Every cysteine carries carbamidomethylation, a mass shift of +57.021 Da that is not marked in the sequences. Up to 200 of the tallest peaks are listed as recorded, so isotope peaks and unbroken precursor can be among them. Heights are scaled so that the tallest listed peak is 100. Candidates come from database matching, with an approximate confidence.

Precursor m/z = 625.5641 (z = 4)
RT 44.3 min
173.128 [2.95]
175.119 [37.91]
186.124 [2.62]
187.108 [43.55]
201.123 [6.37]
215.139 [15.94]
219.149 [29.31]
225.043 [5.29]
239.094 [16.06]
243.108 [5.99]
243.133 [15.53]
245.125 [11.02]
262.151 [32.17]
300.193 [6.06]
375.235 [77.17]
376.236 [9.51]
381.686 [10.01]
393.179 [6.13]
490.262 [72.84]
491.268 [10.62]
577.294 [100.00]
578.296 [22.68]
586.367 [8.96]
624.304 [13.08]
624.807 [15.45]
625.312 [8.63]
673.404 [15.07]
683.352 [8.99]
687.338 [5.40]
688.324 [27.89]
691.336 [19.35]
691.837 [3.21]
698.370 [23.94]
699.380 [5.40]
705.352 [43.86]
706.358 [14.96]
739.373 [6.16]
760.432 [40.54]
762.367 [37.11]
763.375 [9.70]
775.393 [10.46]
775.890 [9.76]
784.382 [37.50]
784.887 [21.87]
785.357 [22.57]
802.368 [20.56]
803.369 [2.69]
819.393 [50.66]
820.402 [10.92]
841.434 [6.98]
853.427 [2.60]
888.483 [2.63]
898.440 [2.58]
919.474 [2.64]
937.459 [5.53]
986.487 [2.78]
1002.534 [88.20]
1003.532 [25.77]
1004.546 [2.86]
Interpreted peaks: 175.12 -> y1 +R, 262.15 -> y2 +S, 375.24 -> y3 +I, 490.26 -> y4 +D, 577.29 -> y5 +S, 705.35 -> y6 +Q, 819.39 -> y7 +N, 187.11 -> b2 +SV, 300.19 -> b3 +L, 683.35 -> b12^2+, 784.38 -> b14^2+ +DS, 245.13 -> y2-NH3, 687.34 -> y6-H2O, 688.32 -> y6-NH3, 802.37 -> y7-NH3, 173.13 -> int SL-CO, 186.12 -> int GK, 201.12 -> int SL, 215.14 -> int LE-CO, 243.11 -> int NQ, 243.13 -> int LE, 376.24 -> y3 isotope, 491.27 -> y4 isotope, 578.30 -> y5 isotope, 706.36 -> y6 isotope, 784.89 -> b14^2+ isotope, 803.37 -> y7-NH3 isotope, 820.40 -> y7 isotope
Candidate peptides:
1) SVLEGKHDKEIEDSLNQSDISR: very high, 99%
Precursor mass error: +1.0 ppm
Matched intensity: 61%
Backbone bonds with an ion: 11 of 21
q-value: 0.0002
Residues the ladder does not order: S1-V2, E4-E12, D13-S14
Likely co-fragmented peptide: VFGGQSSGLIQR/2 at m/z 624.84, with 586.37 -> y5, 760.43 -> y7, 888.48 -> y8, 1002.53 -> y10

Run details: Material from Arabidopsis thaliana was analysed. Experimental condition: strain: Col-0; material: roots; treatment: naphthyl acetic acid; dose: 5 µM; time: 3 days after treatment (17 days growth); medium: 0.3x Murashige and Skoog, 1% sucrose, liquid; extract: anti-GFP co-immunoprecipitation of crosslinked microsomes. The proteins underwent trypsin digestion. MS/MS acquired on Q Exactive.